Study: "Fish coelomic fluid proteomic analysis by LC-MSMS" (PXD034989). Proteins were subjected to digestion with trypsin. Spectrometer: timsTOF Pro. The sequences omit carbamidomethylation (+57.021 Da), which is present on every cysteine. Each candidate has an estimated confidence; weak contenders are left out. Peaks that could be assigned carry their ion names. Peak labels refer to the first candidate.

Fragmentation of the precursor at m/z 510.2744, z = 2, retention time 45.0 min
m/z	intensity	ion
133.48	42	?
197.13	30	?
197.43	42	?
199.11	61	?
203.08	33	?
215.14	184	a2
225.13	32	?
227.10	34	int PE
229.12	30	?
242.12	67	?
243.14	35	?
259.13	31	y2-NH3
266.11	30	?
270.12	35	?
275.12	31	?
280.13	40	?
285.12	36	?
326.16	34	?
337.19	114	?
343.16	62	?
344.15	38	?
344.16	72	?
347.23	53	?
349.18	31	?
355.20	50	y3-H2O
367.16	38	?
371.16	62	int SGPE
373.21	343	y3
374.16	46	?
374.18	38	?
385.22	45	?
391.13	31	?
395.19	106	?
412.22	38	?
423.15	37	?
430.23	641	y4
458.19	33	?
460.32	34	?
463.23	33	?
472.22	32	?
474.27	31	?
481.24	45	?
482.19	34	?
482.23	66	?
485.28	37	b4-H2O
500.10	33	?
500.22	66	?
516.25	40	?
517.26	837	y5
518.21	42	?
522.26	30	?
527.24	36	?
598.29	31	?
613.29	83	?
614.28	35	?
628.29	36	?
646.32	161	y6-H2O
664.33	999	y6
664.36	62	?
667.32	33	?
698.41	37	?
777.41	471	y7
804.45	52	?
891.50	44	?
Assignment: ELLFSGPEK
ID confidence: 99%
Next best: none in contention
Precursor mass error: +0.7 ppm